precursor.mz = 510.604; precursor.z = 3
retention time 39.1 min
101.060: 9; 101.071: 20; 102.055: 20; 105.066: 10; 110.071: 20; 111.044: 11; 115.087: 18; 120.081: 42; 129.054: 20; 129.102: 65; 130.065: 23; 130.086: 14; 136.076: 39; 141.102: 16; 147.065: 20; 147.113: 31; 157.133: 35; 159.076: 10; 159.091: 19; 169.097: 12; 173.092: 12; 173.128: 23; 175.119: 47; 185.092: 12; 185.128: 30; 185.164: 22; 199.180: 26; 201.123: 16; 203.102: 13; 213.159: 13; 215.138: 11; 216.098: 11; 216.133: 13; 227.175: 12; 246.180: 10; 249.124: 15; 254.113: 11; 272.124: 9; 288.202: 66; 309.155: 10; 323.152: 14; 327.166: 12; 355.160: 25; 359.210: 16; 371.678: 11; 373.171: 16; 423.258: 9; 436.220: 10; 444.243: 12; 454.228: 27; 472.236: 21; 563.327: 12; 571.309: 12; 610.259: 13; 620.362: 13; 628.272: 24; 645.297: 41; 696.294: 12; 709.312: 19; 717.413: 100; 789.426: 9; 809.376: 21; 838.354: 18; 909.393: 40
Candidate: SKWDQPAPSSTVVK
Confidence: very strong, 99%
Mods: none
Formula: C68H108N18O22
Calculated monoisotopic mass: 1528.7886 Da
Cleavages seen: 8 of 13
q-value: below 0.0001
Species: Drosophila melanogaster
Observed mass: 1528.790 Da
Order taken from the database: S1-K2, W3-Q5, S9-T11
Ions assigned: y7 (717.413) | y1-H2O (129.102) | b5 (645.297) | y1 (147.113) | b5-NH3 (628.272) | y3^2+ (173.128) | internal PSSTV (472.236) | Imm-Q (101.071) | Imm-W (159.091) | internal PSST (373.171) | y7^2+ (359.210) | y1-NH3 (130.086) | b5^2+ (323.152) | y6 (620.362) | b2 (216.133) | internal PSSTVV (571.309) | internal PSS-H2O (254.113) | b6^2+ (371.678) | y4-NH3^2+ (215.138) | y2 (246.180) | internal PSS (272.124)

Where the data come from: The specimen is from Drosophila melanogaster. Peptides were produced with trypsin as the protease. Note that the data were acquired on Q Exactive with HCD fragmentation.